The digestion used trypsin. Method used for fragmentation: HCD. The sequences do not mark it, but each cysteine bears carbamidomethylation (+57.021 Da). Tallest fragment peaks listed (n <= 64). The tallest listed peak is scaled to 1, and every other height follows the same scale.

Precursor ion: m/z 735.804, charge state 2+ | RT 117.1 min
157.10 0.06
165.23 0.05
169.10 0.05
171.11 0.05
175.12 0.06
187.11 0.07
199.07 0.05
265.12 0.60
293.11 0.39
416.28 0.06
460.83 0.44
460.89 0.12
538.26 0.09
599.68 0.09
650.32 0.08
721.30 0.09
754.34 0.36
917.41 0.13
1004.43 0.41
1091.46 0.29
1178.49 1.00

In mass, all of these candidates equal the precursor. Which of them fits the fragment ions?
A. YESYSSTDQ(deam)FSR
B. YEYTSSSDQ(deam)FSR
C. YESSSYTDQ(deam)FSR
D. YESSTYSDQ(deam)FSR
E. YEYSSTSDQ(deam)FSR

Option: C; peptide: YESSSYTDQ(deam)FSR.

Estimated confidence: 99%
Peak annotations: 1178.49 y10; 265.12 a2; 1004.43 y8; 293.11 b2; 754.34 y6; 1091.46 y9; 917.41 y7; 538.26 y4; 175.12 y1